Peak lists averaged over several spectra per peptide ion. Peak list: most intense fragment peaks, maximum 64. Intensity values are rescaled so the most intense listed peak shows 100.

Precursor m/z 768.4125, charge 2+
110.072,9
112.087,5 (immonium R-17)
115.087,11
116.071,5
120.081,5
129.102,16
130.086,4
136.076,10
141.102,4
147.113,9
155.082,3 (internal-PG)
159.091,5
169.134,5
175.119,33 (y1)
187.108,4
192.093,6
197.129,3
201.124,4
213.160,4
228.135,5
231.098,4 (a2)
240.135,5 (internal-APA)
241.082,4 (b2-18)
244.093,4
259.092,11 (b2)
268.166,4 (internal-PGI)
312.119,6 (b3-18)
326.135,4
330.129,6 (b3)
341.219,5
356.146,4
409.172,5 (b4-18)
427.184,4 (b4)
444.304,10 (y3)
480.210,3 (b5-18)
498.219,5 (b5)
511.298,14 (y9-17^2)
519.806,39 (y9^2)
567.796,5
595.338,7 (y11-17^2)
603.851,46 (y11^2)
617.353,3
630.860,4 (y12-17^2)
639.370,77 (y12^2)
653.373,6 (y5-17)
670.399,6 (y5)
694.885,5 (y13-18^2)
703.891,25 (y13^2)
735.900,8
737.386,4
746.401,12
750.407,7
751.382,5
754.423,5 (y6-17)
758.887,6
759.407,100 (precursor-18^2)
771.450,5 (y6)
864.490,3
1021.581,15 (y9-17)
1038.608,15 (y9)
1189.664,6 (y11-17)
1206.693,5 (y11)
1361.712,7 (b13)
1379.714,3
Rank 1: EEAPAPGITPELRR
Estimated probability: 99%
Next best: none
PTMs: none
Calculated monoisotopic mass: 1534.8104 Da
Cleavages seen: 9 of 13
From protein: Biotin carboxylase (accC, P24182)
Species: Escherichia coli
Residues the ladder does not order: P6-I8, P10-E11, L12-R13

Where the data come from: The sample under study is from Escherichia coli. Tandem mass spectra were obtained by HCD.